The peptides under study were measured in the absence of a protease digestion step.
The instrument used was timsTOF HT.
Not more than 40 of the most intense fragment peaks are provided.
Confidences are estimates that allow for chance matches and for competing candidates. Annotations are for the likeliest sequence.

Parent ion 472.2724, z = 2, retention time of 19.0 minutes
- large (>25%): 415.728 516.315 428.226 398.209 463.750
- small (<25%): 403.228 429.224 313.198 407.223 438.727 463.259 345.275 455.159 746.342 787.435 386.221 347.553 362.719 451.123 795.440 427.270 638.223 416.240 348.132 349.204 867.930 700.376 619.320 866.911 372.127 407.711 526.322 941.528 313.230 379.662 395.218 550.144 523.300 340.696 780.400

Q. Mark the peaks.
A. y4+ = 516.32, b4+ = 428.23, b7-NH3++ = 398.21, precursor-NH3++ = 463.75, y3+ = 403.23, b3+ = 313.20, precursor-H2O++ = 463.26, y7+ = 787.44, b6++ = 349.20, b5-H2O+ = 523.30, b6-NH3++ = 340.70

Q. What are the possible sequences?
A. RGVDIRDL, 0.98

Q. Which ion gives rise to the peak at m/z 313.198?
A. Assignment for m/z 313.198: b3+, i.e. the first 3 residues (RGV), charge 1+.